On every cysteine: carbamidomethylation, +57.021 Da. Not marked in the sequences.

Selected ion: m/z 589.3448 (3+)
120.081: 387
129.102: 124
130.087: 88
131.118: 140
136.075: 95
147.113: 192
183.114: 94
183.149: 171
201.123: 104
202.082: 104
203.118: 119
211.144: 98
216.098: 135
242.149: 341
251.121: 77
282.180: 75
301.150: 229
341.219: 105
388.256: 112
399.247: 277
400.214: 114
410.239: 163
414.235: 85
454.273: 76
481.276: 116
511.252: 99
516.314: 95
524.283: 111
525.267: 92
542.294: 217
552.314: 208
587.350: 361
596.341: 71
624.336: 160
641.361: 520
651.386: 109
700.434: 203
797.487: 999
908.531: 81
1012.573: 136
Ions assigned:
m/z 147.113: y1 +K
m/z 388.256: y4 +AAV
m/z 516.314: y5 +Q
m/z 587.350: y6 +A
m/z 700.434: y7 +L
m/z 797.487: y8 +P
m/z 399.247: y8++
m/z 1012.573: y10 +SQ
m/z 242.149: b2 +LQ
m/z 341.219: b3 +V
m/z 542.294: b5 +SN
m/z 641.361: b6 +V
m/z 129.102: y1-H2O
m/z 130.087: y1-NH3
m/z 410.239: b4-H2O
m/z 524.283: b5-H2O
m/z 525.267: b5-NH3
m/z 624.336: b6-NH3
m/z 183.114: int LS-H2O
m/z 183.149: int PL-CO
m/z 201.123: int LS
m/z 202.082: int SN
m/z 211.144: int PL
m/z 216.098: int SQ
m/z 282.180: int PLA
m/z 301.150: int VSN
m/z 414.235: int SNVL
m/z 481.276: int PLAQA
m/z 552.314: int PLAQAA
Likeliest peptide: LQVSNVLSQPLAQAAVK (confidence 99%)
Error: +1.6 ppm
Intensity explained: 81%
Organism: Mus musculus
Neutral mass: 1765.013 Da
Order not shown by the fragments: L1-Q2, S4-N5, S8-Q9, A14-V16

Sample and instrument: Organism(s): Mus musculus. Protein cleavage by trypsin. Fragmentation: HCD; instrument: Orbitrap Exploris 480.